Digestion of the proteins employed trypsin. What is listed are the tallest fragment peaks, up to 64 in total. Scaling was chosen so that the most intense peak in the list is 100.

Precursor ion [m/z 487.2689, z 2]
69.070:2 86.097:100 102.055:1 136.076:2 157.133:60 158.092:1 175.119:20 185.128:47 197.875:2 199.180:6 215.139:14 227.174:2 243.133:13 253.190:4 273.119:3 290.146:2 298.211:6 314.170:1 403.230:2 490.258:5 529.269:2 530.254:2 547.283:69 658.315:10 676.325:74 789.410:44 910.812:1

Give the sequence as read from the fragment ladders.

Taking the precursor at m/z 487.2689 with its charge of 2+, we get a neutral mass of 972.523 Da.

y series, C-terminal residue first, counted from water plus a proton (19.018):
y1 175.119: +156.101 = R
y2 290.146: +115.027 = D
y3 403.230: +113.084 = L/I
y4 490.258: +87.028 = S
y5 547.283: +57.025 = G
y6 676.325: +129.042 = E
y7 789.410: +113.085 = L/I
Between the last y ion and the whole peptide (MH+): 184.12 = maybe A + L/I; order not shown

Starting from a proton (1.007), the b series reads from the N-terminus:
b2 185.128: +184.121 = maybe A + L/I; order not shown
b3 298.211: +113.083 = L/I

Result: [gap 184.121]LEGSLDR, incomplete where a mass is shown. L = Leu or Ile.

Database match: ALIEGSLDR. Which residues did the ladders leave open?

184.121 = AL (calculated 184.121)
Whole peptide: calculated 972.524 Da, measured 972.523.

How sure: confident, 99%
Matched peaks: L/I immonium 86.097 | E immonium 102.055 | a(2) 157.133 | y(1)-NH3 158.092 | y(1) 175.119 | b(2) 185.128 | internal LI-CO 199.180 | internal IE-CO 215.139 | internal LI 227.174 | internal IE 243.133 | y(2)-NH3 273.119 | y(2) 290.146 | b(3) 298.211 | y(3) 403.230 | y(4) 490.258 | y(5)-H2O 529.269 | y(5)-NH3 530.254 | y(5) 547.283 | y(6)-H2O 658.315 | y(6) 676.325 | y(7) 789.410